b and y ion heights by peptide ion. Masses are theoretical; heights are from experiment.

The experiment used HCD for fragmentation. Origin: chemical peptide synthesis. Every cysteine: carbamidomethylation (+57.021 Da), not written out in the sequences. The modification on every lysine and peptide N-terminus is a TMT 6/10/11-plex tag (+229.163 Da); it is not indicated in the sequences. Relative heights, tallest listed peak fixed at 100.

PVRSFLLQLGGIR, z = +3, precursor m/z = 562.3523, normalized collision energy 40
175.119	100	y1
291.700	28	b3²⁺
335.216	11	b4²⁺
345.224	6	y3
402.246	66	y4
408.750	12	b5²⁺
426.291	19	b2
465.292	38	b6²⁺
515.330	63	y5
521.834	38	b7²⁺
585.863	100	b8²⁺
630.383	3	y11²⁺
642.406	18	b9²⁺
643.389	81	y6
670.916	35	b10²⁺
699.427	63	b11²⁺
755.969	35	b12²⁺
756.473	80	y7
816.493	5	b5
869.557	19	y8
929.577	9	b6
1016.625	16	y9
1042.661	7	b7
1103.657	25	y10
1170.720	7	b8

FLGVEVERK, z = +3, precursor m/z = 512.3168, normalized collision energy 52
266.692	10	y2²⁺
331.213	2	y3²⁺
376.276	50	y1
377.239	69	b1
380.748	7	y4²⁺
445.269	1	y5²⁺
490.323	32	b2
523.314	2	y7²⁺
532.377	4	y2
547.344	100	b3
579.856	3	y8²⁺
646.413	27	b4
661.419	1	y3
760.488	2	y4
775.455	20	b5
874.524	3	b6
889.530	2	y5
1003.566	4	b7
1045.620	3	y7
1158.704	2	y8
1159.667	1	b8

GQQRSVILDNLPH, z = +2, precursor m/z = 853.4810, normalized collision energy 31
156.077	29	y1
253.130	100	y2
366.214	3	y3
415.250	1	b2
443.259	1	b6²⁺
480.257	8	y4
499.801	2	b7²⁺
543.309	1	b3
556.343	1	b8²⁺
595.283	3	y5
613.856	33	b9²⁺
670.878	47	b10²⁺
699.410	2	b4
708.367	2	y6
727.420	30	b11²⁺
775.946	8	b12²⁺
786.442	1	b5
821.452	2	y7
885.510	2	b6
998.594	3	b7
1111.678	3	b8
1226.705	22	b9
1340.748	12	b10
1453.832	17	b11

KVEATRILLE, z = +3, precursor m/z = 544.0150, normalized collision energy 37
148.060	58	y1
261.145	68	y2
294.218	84	b1²⁺
343.752	32	b2²⁺
408.273	95	b3²⁺
443.792	68	b4²⁺
487.313	5	y4
494.316	100	b5²⁺
572.366	11	b6²⁺
587.428	11	b1
628.908	11	b7²⁺
643.414	11	y5
685.450	32	b8²⁺
741.992	11	b9²⁺
744.461	26	y6
815.499	74	y7
944.541	53	y8
1043.609	53	y9

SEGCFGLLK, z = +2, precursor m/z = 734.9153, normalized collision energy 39
317.202	45	b1
376.276	88	y1
446.245	51	b2
489.360	46	y2
503.266	30	b3
602.444	8	y3
659.465	22	y4
663.297	54	b4
806.534	13	y5
810.365	29	b5
867.387	100	b6
980.471	30	b7
1023.586	12	y7
1093.555	8	b8
1152.628	5	y8

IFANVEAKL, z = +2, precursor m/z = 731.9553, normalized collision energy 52
343.254	100	b1
489.360	8	y2
490.323	43	b2
560.397	8	y3
561.360	24	b3
675.403	27	b4
689.440	2	y4
774.471	4	b5
903.514	3	b6